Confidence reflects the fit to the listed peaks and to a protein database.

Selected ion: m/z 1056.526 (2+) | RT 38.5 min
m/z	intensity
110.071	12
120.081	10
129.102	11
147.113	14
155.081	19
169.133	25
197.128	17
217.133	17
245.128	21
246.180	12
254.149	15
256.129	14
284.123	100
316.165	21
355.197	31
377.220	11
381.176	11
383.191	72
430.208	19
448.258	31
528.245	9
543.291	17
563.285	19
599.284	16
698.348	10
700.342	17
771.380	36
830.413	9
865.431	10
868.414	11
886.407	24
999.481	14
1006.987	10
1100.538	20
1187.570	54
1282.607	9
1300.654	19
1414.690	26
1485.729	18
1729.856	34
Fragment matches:
- 147.113: y1 +K
- 246.180: y2 +V
- 377.220: y3 +M
- 448.258: y4 +A
- 563.285: y5 +D
- 700.342: y6 +H
- 771.380: y7 +A
- 886.407: y8 +D
- 999.481: y9 +L
- 1100.538: y10 +T
- 1187.570: y11 +S
- 1300.654: y12 +L
- 1414.690: y13 +N
- 1485.729: y14 +A
- 1729.856: y16 +PF
- 865.431: y16++
- 1006.987: y19++ +PGE
- 197.128: b2 +VP
- 254.149: b3 +G
- 383.191: b4 +E
- 698.348: b7 +PFA
- 868.414: b17++
- 129.102: y1-H2O
- 169.133: a2
- 355.197: a4
- 155.081: int PG
- 217.133: int PF-CO
- 245.128: int PF
- 284.123: int PGE
- 316.165: int PFA
- 381.176: int PGEP
- 430.208: int PFAN
- 528.245: int PGEPF
- 543.291: int PFANL
- 599.284: int PGEPFA
- 110.071: imm. H
- 120.081: imm. F
Ranking: {"VPGEPFANLSTLDAHDAMVK": 0.99}
Mods: none
Calculated mass: 2111.0357 Da
Explained intensity: 96%
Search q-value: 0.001
Precursor neutral mass: 2111.037 Da
Order taken from the database: P5-F6

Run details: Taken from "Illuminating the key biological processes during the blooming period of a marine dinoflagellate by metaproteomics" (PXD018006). Species sampled: Prorocentrum donghaiense. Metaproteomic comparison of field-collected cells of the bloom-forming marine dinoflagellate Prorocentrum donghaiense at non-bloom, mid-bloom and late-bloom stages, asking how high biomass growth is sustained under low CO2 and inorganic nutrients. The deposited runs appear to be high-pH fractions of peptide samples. Recorded for this sample: material: cells (field phytoplankton); setting: coastal sea, dinoflagellate bloom area; extract: tryptic peptides, high-pH reversed-phase fraction. Digestion enzyme: trypsin. Spectra from Q Exactive HF, fragmentation method HCD.